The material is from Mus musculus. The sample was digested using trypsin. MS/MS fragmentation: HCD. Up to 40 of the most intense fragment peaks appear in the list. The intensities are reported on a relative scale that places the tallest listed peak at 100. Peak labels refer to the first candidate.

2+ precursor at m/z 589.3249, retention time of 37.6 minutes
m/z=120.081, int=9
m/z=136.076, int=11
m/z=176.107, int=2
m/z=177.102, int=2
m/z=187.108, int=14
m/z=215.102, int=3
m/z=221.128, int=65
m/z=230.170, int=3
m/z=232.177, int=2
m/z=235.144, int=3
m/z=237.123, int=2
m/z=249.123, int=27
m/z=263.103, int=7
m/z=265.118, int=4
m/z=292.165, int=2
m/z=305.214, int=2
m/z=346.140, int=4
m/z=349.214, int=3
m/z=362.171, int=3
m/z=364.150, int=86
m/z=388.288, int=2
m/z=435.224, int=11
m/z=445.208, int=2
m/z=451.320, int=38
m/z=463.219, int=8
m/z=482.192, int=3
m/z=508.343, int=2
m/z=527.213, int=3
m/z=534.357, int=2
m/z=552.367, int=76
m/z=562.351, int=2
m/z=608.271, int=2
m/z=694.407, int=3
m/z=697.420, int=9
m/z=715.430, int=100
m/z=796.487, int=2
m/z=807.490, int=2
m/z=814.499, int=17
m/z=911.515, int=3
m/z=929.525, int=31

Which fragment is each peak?
120.081 -> imm(F), 136.076 -> imm(Y), 187.108 -> internal DV-28, 215.102 -> internal DV, 221.128 -> a2, 237.123 -> internal YT-28, 249.123 -> b2, 263.103 -> internal FD, 265.118 -> internal YT, 305.214 -> whole tag, 346.140 -> b3-18, 362.171 -> internal FDV, 364.150 -> b3, 435.224 -> a4, 445.208 -> b4-18, 451.320 -> y1, 463.219 -> b4, 534.357 -> y2-18, 552.367 -> y2, 608.271 -> b5-18, 697.420 -> y3-18, 715.430 -> y3, 796.487 -> y4-18, 814.499 -> y4, 911.515 -> y5-18, 929.525 -> y5

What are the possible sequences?
1) TFDVYTK(+304.21) (confidence 99%)

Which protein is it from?
Protein SCAI (Scai, Q8C8N2), residues 94 to 100.

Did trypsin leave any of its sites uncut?
It has none.

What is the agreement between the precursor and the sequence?
The calculated value is m/z 589.3248, and the resulting error is +0.1 ppm.

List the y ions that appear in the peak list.
y1, y2, y3, y4 and y5.